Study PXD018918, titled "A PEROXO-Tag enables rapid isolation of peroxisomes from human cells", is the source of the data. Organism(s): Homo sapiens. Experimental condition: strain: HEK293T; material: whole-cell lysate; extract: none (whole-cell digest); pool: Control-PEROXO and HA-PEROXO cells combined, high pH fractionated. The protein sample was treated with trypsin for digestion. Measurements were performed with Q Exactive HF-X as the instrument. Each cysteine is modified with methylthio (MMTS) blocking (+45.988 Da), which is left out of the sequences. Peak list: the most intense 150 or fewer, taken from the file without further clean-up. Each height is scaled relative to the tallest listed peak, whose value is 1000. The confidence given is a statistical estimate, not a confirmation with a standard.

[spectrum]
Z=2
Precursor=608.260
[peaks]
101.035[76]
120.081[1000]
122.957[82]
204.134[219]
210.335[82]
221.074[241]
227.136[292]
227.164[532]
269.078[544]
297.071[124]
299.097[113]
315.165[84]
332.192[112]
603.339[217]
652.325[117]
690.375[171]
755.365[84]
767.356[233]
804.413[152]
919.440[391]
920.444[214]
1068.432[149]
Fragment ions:
| m/z | ion |
|---|---|
| 204.134 | y2 +GK |
| 332.192 | y3 +Q |
| 603.339 | y6 +SAI |
| 690.375 | y7 +S |
| 804.413 | y8 +N |
| 919.440 | y9 +D |
| 1068.432 | y10 +C |
| 297.071 | b2 +FC |
| 315.165 | y3-NH3 |
| 269.078 | a2 |
| 120.081 | F immonium |
| 920.444 | y9 isotope |
Suggested sequence: FCDNSSAIQGK
Probability correct: 0.99
Modified residues: only the fixed ones; Chemical formula: C49H78N14O18S2; Share of listed intensity explained: 65%; Bonds covered: 7 of 10; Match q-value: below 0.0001; Protein match: Phosphoribosylformylglycinamidine synthase (PFAS, O15067); Position in protein: 269-279; Taxon: Homo sapiens; Measured neutral mass: 1214.505 Da; Order not fixed by the main ion series: S6-I8, G10-K11